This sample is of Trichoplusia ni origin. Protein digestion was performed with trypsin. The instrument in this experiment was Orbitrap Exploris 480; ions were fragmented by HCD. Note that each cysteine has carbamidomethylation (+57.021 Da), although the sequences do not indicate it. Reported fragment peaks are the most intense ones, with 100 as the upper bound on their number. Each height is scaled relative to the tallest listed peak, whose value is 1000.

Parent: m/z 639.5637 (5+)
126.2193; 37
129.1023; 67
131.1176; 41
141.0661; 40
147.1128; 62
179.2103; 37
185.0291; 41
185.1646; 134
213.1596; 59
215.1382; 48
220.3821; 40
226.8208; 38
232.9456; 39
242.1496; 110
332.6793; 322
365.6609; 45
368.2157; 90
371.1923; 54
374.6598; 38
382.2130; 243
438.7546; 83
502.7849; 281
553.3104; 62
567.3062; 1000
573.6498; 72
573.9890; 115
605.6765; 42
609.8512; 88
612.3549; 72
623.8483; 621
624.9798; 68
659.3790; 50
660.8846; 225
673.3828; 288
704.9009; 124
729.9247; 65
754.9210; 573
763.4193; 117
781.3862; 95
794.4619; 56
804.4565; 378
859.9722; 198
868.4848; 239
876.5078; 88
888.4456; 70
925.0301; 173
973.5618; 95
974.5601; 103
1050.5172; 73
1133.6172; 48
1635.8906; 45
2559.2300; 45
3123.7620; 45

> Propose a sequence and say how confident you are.
ARALHDVLQELVLQVTSPHLLVRQQAMK
Confidence: 99%

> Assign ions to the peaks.
567.3062 b10++, 623.8483 b11++, 754.9210 y13++, 804.4565 y14++, 332.6793 b6++, 673.3828 b12++, 502.7849 b9++, 382.2130 b7++, 868.4848 y15++, 660.8846 y11++, 859.9722 y15-NH3++, 925.0301 y16++, 185.1646 int(VL-CO), 763.4193 b7, 242.1496 int(LQ), 974.5601 y17++, 973.5618 y8, 876.5078 b8, 438.7546 b8++, 612.3549 y10++, 129.1023 y1-H2O, 729.9247 b13++, 147.1128 y1, 213.1596 int(VL), 371.1923 int(LQE)